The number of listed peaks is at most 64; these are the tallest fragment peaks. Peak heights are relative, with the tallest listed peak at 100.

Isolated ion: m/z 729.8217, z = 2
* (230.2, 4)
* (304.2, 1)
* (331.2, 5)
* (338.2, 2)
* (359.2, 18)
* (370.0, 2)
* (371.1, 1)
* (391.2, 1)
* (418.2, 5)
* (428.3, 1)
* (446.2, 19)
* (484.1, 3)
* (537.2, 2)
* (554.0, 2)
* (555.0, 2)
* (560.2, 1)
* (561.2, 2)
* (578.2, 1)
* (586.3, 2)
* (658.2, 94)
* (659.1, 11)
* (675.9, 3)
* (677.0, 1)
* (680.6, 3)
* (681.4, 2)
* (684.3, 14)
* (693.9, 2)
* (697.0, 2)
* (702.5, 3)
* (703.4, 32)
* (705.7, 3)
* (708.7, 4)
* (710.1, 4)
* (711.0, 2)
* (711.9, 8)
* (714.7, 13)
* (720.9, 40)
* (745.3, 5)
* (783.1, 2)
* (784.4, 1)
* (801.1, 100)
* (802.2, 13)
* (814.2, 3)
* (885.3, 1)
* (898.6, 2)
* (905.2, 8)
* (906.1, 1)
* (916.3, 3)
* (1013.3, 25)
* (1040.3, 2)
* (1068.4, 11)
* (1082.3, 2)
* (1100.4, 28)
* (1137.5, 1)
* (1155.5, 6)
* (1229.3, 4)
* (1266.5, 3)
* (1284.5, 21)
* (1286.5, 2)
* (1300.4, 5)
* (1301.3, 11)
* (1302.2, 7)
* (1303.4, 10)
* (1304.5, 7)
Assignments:
y6 801.1
y7 +D 916.3
y8 +P 1013.3
y9 +S 1100.4
b1 +(+229.16)-E 359.2
b2 +S 446.2
b4 +PD 658.2
b5 +S 745.3
b6 +C(+57.02) 905.2
b7 +Y 1068.4
b8 +S 1155.5
b9 +E 1284.5
y4-NH3 537.2
b9-H2O 1266.5
a1 331.2
a2 418.2
prec-H2O++ 720.9
b4 iso1 659.1
y6 iso1 802.2
b6 iso1 906.1
Match: (+229.16)-ESPDSC(+57.02)YSER
Match confidence: near certain
PTMs: a TMT 6/10/11-plex tag on the N-terminus and carbamidomethylation on C6
Elemental formula: C56[13C]4H92N15[15N]O24S
Calculated monoisotopic mass: 1457.6296 Da
Explained intensity: 70%
Bond coverage: 9 of 9
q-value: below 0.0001
Source protein: Arf-GAP with coiled-coil, ANK repeat and PH domain-containing protein (Acap3, Q6NXL5)
Location: 368-377
Protein's organism: Mus musculus

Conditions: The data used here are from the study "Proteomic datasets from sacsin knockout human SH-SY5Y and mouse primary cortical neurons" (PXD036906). Taxonomy: Mus musculus. Peptides were generated by digestion with trypsin. The technique used to fragment the peptides was CID. Low-resolution MS/MS; allow 0.5 m/z on fragment masses.